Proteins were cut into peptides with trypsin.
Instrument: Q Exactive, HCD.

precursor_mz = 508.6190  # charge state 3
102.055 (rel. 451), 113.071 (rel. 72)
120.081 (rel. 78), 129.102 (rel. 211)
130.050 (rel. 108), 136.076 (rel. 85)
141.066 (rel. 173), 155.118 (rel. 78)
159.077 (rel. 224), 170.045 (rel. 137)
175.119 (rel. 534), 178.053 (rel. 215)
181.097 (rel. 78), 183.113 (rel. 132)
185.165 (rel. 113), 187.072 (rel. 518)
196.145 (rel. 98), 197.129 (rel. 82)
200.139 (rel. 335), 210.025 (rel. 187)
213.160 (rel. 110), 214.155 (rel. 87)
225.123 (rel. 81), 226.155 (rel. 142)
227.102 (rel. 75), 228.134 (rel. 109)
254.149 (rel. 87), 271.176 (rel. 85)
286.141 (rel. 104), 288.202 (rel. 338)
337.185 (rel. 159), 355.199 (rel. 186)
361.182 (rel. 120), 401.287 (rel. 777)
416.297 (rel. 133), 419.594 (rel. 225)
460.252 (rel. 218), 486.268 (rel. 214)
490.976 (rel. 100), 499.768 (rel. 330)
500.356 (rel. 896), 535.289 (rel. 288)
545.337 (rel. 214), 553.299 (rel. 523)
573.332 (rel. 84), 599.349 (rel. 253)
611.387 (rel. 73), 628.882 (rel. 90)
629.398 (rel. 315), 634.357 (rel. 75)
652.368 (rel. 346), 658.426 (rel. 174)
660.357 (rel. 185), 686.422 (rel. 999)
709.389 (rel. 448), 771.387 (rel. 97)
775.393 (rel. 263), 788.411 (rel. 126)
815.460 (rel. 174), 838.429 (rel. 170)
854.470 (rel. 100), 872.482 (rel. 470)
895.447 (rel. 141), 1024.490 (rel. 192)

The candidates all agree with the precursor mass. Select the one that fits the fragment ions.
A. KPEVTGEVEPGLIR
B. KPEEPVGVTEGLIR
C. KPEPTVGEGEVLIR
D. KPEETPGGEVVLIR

KPEPTVGEGEVLIR, labeled C.

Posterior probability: 99%
Ion assignments:
175.119 y1
288.202 y2
401.287 y3
500.356 y4
629.398 y5
686.422 y6
815.460 y7
872.482 y8
226.155 b2
355.199 b3
553.299 b5
652.368 b6
709.389 b7
838.429 b8
895.447 b9
1024.490 b10
271.176 y2-NH3
611.387 y5-H2O
854.470 y8-H2O
337.185 b3-H2O
535.289 b5-H2O
634.357 b6-H2O
159.077 GE-CO internal
185.165 VL-CO internal
187.072 GE internal
213.160 VL internal
227.102 PE internal
286.141 VGE internal
102.055 E immonium